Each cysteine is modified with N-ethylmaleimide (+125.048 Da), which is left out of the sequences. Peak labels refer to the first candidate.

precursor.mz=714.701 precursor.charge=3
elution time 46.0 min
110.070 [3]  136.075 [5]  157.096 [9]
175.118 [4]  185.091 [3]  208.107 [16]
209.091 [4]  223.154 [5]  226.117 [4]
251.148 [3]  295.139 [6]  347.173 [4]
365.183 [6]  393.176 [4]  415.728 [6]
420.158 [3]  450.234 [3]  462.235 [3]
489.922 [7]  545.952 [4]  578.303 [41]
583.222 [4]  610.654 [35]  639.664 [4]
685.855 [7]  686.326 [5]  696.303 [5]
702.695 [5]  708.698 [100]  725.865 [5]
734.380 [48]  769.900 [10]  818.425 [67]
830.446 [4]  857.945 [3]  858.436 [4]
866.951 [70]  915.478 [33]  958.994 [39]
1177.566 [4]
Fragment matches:
175.118: y1 +R
830.446: y6
415.728: y6(2+)
685.855: y12(2+)
734.380: y13(2+) +P
769.900: y14(2+) +A
818.425: y15(2+) +P
866.951: y16(2+) +P
915.478: y17(2+) +P
610.654: y17(3+)
958.994: y18(2+) +S
639.664: y18(3+)
226.117: b2 +QP
725.865: y13-17(2+)
857.945: y16-18(2+)
858.436: y16-17(2+)
208.107: b2-18
209.091: b2-17
295.139: b3-18
393.176: b4-17
708.698: prec-18(3+)
157.096: internal PS-28
185.091: internal PS
450.234: internal PAPPS
Candidates:
* QPSPPPAPPSAGIDIEEQRR	0.90
Modified residues: none; Molecular formula: C92H148N28O31; Calculated monoisotopic mass: 2141.0865 Da; Cleavages seen: 9 of 19; Measured neutral mass: 2141.081 Da; Order taken from the database: Q1-P2, P9-D14, I15-R19

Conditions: Species listed for the study: Yarrowia lipolytica and Rhodotorula toruloides. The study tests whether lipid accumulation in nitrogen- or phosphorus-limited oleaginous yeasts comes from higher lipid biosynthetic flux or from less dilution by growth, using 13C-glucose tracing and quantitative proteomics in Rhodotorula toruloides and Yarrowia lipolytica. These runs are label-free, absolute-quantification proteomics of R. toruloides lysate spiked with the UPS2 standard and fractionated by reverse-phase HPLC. Conditions of this sample: strain: IFO0880; material: cells; method: label-free data-dependent acquisition, Orbitrap Fusion Lumos. Proteolysis: trypsin. The technique used to fragment the peptides was HCD.